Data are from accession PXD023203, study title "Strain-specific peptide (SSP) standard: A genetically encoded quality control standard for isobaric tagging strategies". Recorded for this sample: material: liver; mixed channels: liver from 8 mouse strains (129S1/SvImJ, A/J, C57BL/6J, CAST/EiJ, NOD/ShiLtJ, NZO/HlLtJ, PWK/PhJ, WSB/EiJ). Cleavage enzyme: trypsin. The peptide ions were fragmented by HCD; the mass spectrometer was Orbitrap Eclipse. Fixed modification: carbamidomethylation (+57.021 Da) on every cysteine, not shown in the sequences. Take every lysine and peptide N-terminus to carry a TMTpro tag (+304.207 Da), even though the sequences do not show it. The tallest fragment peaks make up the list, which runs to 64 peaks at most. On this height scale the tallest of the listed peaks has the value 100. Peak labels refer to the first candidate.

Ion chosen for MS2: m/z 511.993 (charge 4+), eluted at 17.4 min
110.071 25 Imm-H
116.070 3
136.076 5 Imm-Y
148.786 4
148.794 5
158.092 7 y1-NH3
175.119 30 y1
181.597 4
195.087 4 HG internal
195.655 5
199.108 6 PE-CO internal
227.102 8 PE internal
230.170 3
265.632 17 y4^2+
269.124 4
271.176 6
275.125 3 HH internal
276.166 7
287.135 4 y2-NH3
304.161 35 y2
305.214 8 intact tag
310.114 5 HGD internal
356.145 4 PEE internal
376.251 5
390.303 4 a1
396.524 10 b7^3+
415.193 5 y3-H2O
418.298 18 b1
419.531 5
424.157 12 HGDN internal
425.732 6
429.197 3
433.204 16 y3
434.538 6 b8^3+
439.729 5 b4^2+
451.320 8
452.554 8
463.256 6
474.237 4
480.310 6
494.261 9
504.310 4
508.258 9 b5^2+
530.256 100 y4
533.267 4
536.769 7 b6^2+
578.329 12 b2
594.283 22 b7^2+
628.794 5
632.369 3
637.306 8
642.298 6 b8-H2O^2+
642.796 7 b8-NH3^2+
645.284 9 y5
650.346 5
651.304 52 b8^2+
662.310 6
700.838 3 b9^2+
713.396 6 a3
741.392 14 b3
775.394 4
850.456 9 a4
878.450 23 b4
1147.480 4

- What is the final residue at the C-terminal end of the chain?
  Arginine (R)

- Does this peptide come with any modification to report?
  Nope.

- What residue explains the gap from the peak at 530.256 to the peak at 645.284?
  The observed gap, 115.028, agrees with the residue mass of aspartate (D), 115.027.

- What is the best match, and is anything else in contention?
  ICYHHGDNVDPEER
Conf.: high

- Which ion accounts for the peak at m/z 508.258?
  Peak m/z 508.258 -> b5^2+: the first 5 residues (ICYHH), charge 2+.

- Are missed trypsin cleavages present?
  None.

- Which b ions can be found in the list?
  b1, b2, b3, b4, b5, b6, b7, b8 and b9.